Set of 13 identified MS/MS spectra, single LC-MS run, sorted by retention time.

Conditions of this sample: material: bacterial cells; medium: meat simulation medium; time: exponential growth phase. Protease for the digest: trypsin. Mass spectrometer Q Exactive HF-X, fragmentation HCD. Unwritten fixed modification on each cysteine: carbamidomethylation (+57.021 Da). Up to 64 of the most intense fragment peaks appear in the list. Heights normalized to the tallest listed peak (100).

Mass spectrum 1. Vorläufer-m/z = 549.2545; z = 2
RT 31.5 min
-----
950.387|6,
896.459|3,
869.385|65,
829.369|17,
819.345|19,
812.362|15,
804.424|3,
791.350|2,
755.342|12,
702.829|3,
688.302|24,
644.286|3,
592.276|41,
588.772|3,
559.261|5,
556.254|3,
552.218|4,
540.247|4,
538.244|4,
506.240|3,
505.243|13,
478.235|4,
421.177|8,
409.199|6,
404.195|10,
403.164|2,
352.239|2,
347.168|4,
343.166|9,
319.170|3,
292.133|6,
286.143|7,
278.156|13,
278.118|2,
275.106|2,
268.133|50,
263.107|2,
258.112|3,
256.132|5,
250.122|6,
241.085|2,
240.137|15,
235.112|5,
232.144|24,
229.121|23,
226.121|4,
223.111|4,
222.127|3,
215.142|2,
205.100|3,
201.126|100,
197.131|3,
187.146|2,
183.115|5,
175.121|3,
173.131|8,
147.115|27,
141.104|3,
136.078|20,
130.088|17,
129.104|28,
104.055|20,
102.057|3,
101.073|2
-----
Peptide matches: {"DLGGYSTGDGR": "99%"}
Mods: none
Intensity explained: 55%
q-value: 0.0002
Measured neutral mass: 1096.494 Da
Interpreted peaks: y1+ 175.121 | y2+ 232.144 | y3+ 347.168 | y4+ 404.195 | y5+ 505.243 | y6+ 592.276 | y7+ 755.342 | y8+ 812.362 | y9+ 869.385 | b2+ 229.121 | b3+ 286.143 | b4+ 343.166 | b3-H2O+ 268.133 | a2+ 201.126 | prec-H2O++ 540.247 | internal GGY 278.118 | imm Y 136.078

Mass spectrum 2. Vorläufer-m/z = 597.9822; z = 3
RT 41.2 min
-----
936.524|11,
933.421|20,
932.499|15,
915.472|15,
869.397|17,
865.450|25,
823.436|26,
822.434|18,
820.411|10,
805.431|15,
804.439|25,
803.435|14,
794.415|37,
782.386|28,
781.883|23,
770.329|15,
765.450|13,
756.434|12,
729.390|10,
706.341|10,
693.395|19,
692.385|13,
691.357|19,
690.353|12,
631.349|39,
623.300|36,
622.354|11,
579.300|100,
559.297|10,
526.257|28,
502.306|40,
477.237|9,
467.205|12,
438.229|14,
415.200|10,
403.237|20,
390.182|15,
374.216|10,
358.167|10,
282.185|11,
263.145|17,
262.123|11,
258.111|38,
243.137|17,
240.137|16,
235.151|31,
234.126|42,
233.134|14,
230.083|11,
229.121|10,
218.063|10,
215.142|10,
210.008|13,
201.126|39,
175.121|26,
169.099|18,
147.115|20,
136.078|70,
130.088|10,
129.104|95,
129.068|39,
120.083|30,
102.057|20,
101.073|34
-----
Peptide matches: {"DLKKDEPTAYEVLDR": "99%"}
Mods: none
Intensity explained: 23%
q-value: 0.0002
Measured neutral mass: 1790.925 Da
Interpreted peaks: y1+ 175.121 | y3+ 403.237 | y4+ 502.306 | y5+ 631.349 | y6+ 794.415 | y7+ 865.450 | b2+ 229.121 | b6+ 729.390 | a2+ 201.126 | imm E 102.057 | imm Y 136.078

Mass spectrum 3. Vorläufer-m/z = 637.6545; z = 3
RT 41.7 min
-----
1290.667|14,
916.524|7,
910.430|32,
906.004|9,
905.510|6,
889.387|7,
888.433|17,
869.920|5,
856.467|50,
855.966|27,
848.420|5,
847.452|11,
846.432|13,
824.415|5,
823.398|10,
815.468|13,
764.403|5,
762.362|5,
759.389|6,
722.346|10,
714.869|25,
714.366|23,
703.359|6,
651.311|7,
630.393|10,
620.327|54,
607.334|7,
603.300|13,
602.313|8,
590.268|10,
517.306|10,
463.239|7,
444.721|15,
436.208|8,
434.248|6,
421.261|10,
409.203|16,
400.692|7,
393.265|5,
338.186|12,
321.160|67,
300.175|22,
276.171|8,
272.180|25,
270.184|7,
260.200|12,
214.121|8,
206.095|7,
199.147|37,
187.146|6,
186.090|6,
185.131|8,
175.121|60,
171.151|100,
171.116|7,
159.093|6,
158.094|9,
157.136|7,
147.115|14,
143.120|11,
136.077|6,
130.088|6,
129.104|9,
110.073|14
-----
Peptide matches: {"M(ox)KANELNALSTAEM(ox)VEK": "99%"}
Mods: oxidation on M1 and oxidation on M14
Intensity explained: 18%
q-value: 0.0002
Measured neutral mass: 1909.942 Da
Interpreted peaks: y1+ 147.115 | y5+ 651.311 | y6+ 722.346 | y7+ 823.398 | y8+ 910.430 | b5+ 590.268 | b6+ 703.359 | b7++ 409.203 | b8+ 888.433 | b8++ 444.721 | y1-H2O+ 129.104 | y1-NH3+ 130.088 | y8-CH4SO+ 846.432 | b7-NH3++ 400.692 | b8-NH3++ 436.208
Probable co-eluting peptide: VVALVHGETSTGQIQELK/3 at m/z 637.03, with b2+ 199.147 | y2+ 260.200 | b3+ 270.184 | y4+ 517.306 | y5+ 630.393 | y7+ 815.468 | y8+ 916.524 | y12+ 1290.667

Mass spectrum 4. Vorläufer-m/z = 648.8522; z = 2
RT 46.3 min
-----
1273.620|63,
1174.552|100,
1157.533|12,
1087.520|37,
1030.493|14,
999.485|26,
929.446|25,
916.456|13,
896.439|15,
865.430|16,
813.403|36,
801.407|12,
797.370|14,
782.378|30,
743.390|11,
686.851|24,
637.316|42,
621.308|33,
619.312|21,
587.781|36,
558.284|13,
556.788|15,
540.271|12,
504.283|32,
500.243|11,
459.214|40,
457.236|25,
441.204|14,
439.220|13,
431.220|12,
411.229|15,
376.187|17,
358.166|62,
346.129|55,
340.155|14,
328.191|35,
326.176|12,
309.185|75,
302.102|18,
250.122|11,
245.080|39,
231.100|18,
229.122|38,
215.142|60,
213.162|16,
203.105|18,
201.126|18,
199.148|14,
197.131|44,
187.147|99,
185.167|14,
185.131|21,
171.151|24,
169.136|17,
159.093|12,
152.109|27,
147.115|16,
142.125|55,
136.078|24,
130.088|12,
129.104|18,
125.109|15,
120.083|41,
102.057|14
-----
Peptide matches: {"LALWYSEMKR": "90%"}
Mods: none
Intensity explained: 9%
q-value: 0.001
Measured neutral mass: 1295.690 Da
Interpreted peaks: y6+ 813.403 | y7+ 999.485 | y7++ 500.243 | y8++ 556.788 | b2+ 185.131 | imm E 102.057 | imm Y 136.078 | imm W 159.093
Probable co-eluting peptide: LTEDLVVSGTFYDKNDK/3 at m/z 648.67, with y1+ 147.115 | b2+ 215.142 | y3+ 376.187 | b4+ 459.214 | y4+ 504.283 | y5+ 619.312 | y6+ 782.378 | y7+ 929.446 | y8+ 1030.493 | y9+ 1087.520 | y10+ 1174.552 | y11+ 1273.620

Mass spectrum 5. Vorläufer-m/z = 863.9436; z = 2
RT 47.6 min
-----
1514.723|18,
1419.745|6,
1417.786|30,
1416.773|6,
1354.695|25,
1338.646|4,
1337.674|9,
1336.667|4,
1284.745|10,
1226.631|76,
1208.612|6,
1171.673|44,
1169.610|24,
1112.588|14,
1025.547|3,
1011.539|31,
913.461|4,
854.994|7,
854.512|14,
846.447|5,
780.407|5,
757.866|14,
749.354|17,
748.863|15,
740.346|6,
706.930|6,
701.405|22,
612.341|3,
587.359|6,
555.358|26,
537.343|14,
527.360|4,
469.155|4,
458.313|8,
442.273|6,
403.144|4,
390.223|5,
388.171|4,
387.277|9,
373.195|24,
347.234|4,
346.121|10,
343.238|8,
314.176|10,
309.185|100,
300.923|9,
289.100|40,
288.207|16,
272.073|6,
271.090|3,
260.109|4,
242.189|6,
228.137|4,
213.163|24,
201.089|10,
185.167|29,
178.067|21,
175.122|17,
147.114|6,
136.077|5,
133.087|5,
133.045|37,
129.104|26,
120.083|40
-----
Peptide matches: {"IVCQGGTFYNEAVLR": "99%"}
Mods: only the fixed ones
Intensity explained: 57%
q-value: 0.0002
Measured neutral mass: 1725.873 Da
Interpreted peaks: y1+ 175.122 | y2+ 288.207 | y3+ 387.277 | y4+ 458.313 | y5+ 587.359 | y6+ 701.405 | y8+ 1011.539 | y9+ 1112.588 | y10+ 1169.610 | y11+ 1226.631 | y12+ 1354.695 | y13+ 1514.723 | y13++ 757.866 | b2+ 213.163 | b3+ 373.195 | y11-H2O+ 1208.612 | y12-NH3+ 1337.674 | y13-H2O++ 748.863 | y13-NH3++ 749.354 | a2+ 185.167 | internal EA 201.089 | internal VC 260.109 | internal CQ 289.100 | internal CQG 346.121 | internal VCQ 388.171 | internal CQGG 403.144 | imm F 120.083 | imm C(cam) 133.045 | imm Y 136.077

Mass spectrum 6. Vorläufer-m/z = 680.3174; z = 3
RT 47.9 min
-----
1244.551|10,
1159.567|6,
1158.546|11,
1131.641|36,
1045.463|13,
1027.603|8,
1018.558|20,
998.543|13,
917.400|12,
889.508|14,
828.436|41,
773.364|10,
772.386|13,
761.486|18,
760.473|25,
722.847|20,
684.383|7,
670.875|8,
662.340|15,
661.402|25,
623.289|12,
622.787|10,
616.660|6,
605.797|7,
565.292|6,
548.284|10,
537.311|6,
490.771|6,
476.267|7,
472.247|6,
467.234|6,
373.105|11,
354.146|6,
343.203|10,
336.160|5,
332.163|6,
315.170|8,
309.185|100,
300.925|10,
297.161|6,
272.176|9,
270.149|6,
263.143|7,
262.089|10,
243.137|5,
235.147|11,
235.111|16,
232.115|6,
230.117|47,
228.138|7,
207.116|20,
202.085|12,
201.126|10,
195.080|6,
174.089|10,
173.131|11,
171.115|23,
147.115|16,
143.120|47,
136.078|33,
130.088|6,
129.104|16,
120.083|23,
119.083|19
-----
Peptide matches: {"YATCVSINDEICHGFPR": "90%"}
Mods: only the fixed ones
Intensity explained: 20%
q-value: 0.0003
Measured neutral mass: 2037.930 Da
Interpreted peaks: y2+ 272.176 | y4+ 476.267 | y6+ 773.364 | y10++ 622.787 | y12++ 722.847 | y13++ 772.386 | b2+ 235.111 | b3+ 336.160 | a2+ 207.116 | internal SIN-H2O 297.161 | internal SIN 315.170 | imm F 120.083 | imm Y 136.078 | y10++ isotope 623.289

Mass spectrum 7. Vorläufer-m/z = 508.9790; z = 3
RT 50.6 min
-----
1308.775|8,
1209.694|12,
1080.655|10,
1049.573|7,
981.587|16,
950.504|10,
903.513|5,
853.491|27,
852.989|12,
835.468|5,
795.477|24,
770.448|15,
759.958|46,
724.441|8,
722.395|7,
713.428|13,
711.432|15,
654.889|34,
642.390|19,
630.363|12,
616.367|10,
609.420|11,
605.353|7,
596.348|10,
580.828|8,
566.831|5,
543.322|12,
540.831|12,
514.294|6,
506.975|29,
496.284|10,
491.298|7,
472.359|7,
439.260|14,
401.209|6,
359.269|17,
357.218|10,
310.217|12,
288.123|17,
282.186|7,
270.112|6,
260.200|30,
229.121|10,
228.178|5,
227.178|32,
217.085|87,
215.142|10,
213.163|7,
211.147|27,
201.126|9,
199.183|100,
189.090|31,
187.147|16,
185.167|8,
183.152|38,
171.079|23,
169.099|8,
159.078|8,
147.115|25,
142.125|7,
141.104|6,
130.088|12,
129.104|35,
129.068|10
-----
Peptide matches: {"KSDVIVIGPGLGLEK": "90%"}
Mods: none
Intensity explained: 16%
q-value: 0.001
Measured neutral mass: 1523.915 Da
Interpreted peaks: y1+ 147.115 | y7+ 713.428 | y7++ 357.218 | y8+ 770.448 | b5+ 543.322 | b6+ 642.390 | y1-H2O+ 129.104 | y1-NH3+ 130.088 | b8-NH3+ 795.477

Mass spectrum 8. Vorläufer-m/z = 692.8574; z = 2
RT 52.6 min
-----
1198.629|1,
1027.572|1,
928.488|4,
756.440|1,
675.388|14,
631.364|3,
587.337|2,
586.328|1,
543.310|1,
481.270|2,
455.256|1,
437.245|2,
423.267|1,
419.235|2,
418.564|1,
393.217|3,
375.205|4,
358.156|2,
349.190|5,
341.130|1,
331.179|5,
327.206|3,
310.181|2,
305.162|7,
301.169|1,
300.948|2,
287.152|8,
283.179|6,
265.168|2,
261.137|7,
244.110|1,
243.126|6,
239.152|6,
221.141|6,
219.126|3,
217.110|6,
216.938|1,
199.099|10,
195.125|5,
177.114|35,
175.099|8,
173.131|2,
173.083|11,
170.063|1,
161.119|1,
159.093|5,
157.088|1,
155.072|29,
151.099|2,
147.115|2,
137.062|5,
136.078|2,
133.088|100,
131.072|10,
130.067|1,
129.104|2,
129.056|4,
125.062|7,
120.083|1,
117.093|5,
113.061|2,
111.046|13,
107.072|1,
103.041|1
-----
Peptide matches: {"WGNVGDGLYLYK": "90%"}
Mods: none
Intensity explained: 7%
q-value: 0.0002
Measured neutral mass: 1383.700 Da
Interpreted peaks: y1+ 147.115 | y2+ 310.181 | y3+ 423.267 | y4+ 586.328 | y6+ 756.440 | y8+ 928.488 | y9+ 1027.572 | y11+ 1198.629 | b2+ 244.110 | b3+ 358.156 | y1-H2O+ 129.104 | b3-NH3+ 341.130 | imm Y 136.078 | imm W 159.093

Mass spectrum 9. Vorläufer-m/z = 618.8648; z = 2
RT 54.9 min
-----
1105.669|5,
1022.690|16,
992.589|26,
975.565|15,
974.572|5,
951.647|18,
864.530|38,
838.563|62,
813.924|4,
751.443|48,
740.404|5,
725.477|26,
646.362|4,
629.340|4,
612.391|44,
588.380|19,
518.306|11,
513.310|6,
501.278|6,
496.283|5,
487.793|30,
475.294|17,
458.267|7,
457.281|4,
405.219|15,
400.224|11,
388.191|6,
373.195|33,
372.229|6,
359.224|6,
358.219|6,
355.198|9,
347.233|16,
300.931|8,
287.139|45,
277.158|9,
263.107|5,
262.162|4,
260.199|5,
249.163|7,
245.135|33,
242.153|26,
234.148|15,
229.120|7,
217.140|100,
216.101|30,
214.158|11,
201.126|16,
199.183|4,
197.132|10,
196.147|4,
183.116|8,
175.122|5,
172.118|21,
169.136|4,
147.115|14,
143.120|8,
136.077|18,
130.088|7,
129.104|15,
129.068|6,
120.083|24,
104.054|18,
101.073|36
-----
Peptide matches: {"MLQIYLQISK": "99%"}
Mods: none
Intensity explained: 59%
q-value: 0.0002
Measured neutral mass: 1235.715 Da
Interpreted peaks: y1+ 147.115 | y2+ 234.148 | y3+ 347.233 | y4+ 475.294 | y5+ 588.380 | y6+ 751.443 | y7+ 864.530 | y8+ 992.589 | y9+ 1105.669 | b2+ 245.135 | b3+ 373.195 | y1-H2O+ 129.104 | y1-NH3+ 130.088 | y4-H2O+ 457.281 | y4-NH3+ 458.267 | y8-H2O+ 974.572 | y8-NH3+ 975.565 | y8-H2O++ 487.793 | a2+ 217.140 | internal IS-H2O 183.116 | internal IS 201.126 | internal LQ-CO 214.158 | internal LQ 242.153 | internal IY-CO 249.163 | internal IY 277.158 | internal QIY 405.219 | internal LQIY 518.306 | imm Q 101.073 | imm M 104.054 | imm Y 136.077

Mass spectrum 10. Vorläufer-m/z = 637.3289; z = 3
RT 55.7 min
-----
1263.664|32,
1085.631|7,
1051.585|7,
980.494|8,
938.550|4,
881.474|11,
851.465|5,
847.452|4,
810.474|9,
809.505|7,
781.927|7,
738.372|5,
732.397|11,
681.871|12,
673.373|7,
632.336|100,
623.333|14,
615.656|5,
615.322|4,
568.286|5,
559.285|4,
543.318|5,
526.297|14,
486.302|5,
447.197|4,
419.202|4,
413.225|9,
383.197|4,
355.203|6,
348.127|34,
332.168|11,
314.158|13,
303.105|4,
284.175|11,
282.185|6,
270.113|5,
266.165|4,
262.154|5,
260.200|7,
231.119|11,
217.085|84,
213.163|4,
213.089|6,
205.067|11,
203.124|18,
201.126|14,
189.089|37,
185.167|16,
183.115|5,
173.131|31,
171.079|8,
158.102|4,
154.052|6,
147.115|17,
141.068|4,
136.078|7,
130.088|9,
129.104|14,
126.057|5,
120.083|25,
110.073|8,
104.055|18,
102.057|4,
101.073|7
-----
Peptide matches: {"SEMVTVPDGIAHFLEHK": "99%"}
Mods: none
Intensity explained: 76%
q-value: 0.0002
Measured neutral mass: 1908.965 Da
Interpreted peaks: y1+ 147.115 | y2+ 284.175 | y5+ 673.373 | y7+ 881.474 | y9+ 1051.585 | y11+ 1263.664 | y11++ 632.336 | y12++ 681.871 | y13++ 732.397 | y14++ 781.927 | y15++ 847.452 | b2+ 217.085 | b3+ 348.127 | b4+ 447.197 | y1-H2O+ 129.104 | y1-NH3+ 130.088 | y2-H2O+ 266.165 | y11-H2O++ 623.333 | a2+ 189.089 | a4+ 419.202 | internal VT-CO 173.131 | internal VT-H2O 183.115 | internal VT 201.126 | internal MV-CO 203.124 | internal PD 213.089 | internal MV 231.119 | internal PDG 270.113 | internal MVT-H2O 314.158 | internal MVT 332.168 | internal PDGI 383.197 | imm E 102.057 | imm M 104.055 | imm H 110.073 | imm F 120.083

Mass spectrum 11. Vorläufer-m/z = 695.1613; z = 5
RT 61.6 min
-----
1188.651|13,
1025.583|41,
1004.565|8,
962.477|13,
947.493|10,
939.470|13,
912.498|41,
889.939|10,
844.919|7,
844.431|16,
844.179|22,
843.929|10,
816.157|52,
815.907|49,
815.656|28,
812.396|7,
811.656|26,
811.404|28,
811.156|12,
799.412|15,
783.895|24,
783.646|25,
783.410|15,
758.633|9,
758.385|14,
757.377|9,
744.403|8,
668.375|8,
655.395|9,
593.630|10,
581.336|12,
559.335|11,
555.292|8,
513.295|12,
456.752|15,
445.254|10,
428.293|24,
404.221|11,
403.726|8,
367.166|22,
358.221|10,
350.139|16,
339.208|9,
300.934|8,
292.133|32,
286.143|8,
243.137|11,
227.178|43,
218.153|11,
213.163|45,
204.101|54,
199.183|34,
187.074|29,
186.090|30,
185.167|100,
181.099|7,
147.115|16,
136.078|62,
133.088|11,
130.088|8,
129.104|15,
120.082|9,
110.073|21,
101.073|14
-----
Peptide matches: {"VLETFDQEKIDYIVHQMAMAGLDQHMPLAK": "90%"}
Mods: none
Intensity explained: 30%
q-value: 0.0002
Measured neutral mass: 3470.770 Da
Interpreted peaks: y1+ 147.115 | y2+ 218.153 | y4+ 428.293 | y5+ 559.335 | y14++ 757.377 | y16++ 889.939 | y16+++ 593.630 | b2+ 213.163 | y1-H2O+ 129.104 | y1-NH3+ 130.088 | y7-NH3++ 404.221 | y15-H2O++ 812.396 | a2+ 185.167 | internal GLD 286.143 | imm Q 101.073 | imm H 110.073 | imm F 120.082 | imm Y 136.078

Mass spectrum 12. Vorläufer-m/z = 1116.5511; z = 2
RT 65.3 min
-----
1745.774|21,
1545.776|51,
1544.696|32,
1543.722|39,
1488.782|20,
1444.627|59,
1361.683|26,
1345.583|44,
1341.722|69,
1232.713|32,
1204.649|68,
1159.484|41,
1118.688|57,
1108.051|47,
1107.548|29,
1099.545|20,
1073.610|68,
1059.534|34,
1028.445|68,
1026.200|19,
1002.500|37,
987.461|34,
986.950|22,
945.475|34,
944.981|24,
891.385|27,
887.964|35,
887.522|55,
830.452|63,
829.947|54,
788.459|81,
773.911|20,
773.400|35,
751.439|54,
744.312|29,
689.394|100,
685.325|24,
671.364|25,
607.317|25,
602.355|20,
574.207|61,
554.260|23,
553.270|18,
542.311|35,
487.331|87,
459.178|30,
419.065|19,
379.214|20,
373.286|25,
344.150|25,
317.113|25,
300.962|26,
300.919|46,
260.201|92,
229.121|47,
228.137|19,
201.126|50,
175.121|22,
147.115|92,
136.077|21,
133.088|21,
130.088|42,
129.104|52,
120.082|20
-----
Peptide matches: {"DLDDDLGFHMWVVSDNLLK": "99%"}
Mods: none
Intensity explained: 73%
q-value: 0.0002
Measured neutral mass: 2231.088 Da
Interpreted peaks: y1+ 147.115 | y2+ 260.201 | y3+ 373.286 | y4+ 487.331 | y5+ 602.355 | y6+ 689.394 | y7+ 788.459 | y8+ 887.522 | y9+ 1073.610 | y10+ 1204.649 | y11+ 1341.722 | y11++ 671.364 | y12+ 1488.782 | y13++ 773.400 | y14++ 829.947 | y16++ 944.981 | y17++ 1002.500 | b2+ 229.121 | b3+ 344.150 | b4+ 459.178 | b5+ 574.207 | b7+ 744.312 | b8+ 891.385 | b9+ 1028.445 | b10+ 1159.484 | b11+ 1345.583 | b12+ 1444.627 | b13+ 1543.722 | b15+ 1745.774 | b17++ 986.950 | y1-H2O+ 129.104 | y1-NH3+ 130.088 | a2+ 201.126 | prec-H2O++ 1107.548 | prec-NH3++ 1108.051 | internal NL 228.137 | internal SDN 317.113 | internal HMWV 554.260 | imm F 120.082 | y14++ isotope 830.452 | y16++ isotope 945.475

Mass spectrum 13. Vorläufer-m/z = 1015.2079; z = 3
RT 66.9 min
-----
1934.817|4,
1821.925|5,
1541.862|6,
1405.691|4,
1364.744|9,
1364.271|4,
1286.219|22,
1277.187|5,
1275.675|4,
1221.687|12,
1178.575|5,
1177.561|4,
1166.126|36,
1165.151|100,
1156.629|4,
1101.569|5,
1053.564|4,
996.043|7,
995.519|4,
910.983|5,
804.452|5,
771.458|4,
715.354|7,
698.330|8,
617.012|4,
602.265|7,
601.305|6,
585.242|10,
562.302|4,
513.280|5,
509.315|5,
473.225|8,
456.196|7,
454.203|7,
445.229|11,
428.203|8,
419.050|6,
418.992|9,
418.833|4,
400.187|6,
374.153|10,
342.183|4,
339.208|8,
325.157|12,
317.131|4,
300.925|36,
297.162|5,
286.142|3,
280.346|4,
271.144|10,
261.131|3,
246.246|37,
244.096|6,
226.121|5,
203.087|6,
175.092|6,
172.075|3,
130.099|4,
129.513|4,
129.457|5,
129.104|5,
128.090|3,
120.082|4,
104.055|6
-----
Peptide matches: {"MANGVEIPQLGLGVFLVKEEDELNMAVK": "90%"}
Mods: none
Intensity explained: 55%
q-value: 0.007
Measured neutral mass: 3042.602 Da
Interpreted peaks: y5+ 562.302 | y7+ 804.452 | y10+ 1177.561 | y16++ 910.983 | y18++ 996.043 | y21++ 1165.151 | y22++ 1221.687 | y23++ 1286.219 | y25++ 1364.271 | b2+ 203.087 | b3+ 317.131 | b4+ 374.153 | b5+ 473.225 | b6+ 602.265 | b7+ 715.354 | b10+ 1053.564 | y1-H2O+ 129.104 | y21-NH3++ 1156.629 | y23-H2O++ 1277.187 | b5-NH3+ 456.196 | b6-NH3+ 585.242 | b7-NH3+ 698.330 | a2+ 175.092 | a5+ 445.229 | internal NGV 271.144 | internal GVE 286.142 | internal IPQ 339.208 | internal ANGV 342.183 | internal NGVE 400.187 | internal PQLGL 509.315 | imm M 104.055 | imm F 120.082